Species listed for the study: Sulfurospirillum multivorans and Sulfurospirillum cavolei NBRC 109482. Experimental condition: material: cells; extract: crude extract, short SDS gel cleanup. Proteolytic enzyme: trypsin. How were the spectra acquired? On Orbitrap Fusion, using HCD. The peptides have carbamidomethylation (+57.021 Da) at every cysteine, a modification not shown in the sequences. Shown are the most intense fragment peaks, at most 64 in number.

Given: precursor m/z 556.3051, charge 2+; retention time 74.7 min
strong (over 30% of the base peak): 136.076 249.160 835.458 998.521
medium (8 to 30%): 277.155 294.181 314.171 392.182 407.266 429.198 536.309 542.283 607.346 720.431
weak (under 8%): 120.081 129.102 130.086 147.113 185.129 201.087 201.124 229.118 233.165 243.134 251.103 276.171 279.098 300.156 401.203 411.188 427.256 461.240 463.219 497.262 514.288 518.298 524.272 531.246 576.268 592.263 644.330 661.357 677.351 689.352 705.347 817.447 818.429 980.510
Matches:
- LYDLAELFK (prob. 0.99)
Modifications: none; Elemental formula: C54H82N10O15; Share of listed intensity explained: 94%; Cleavages seen: 8 of 8; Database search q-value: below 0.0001; Observed mass: 1110.596 Da; Order taken from the database: none
Peak annotations: 147.113 y1, 294.181 y2, 407.266 y3, 536.309 y4, 607.346 y5, 720.431 y6, 835.458 y7, 998.521 y8, 277.155 b2, 392.182 b3, 705.347 b6, 818.429 b7, 129.102 y1-H2O, 130.086 y1-NH3, 276.171 y2-H2O, 518.298 y4-H2O, 817.447 y7-H2O, 980.510 y8-H2O, 249.160 a2, 677.351 a6, 185.129 int(LA), 201.087 int(AE), 201.124 int(DL-CO), 229.118 int(DL), 243.134 int(EL), 251.103 int(YD-CO), 279.098 int(YD), 300.156 int(DLA), 314.171 int(LAE), 427.256 int(LAEL), 429.198 int(DLAE), 461.240 int(AELF), 463.219 int(YDLA), 120.081 F immonium, 136.076 Y immonium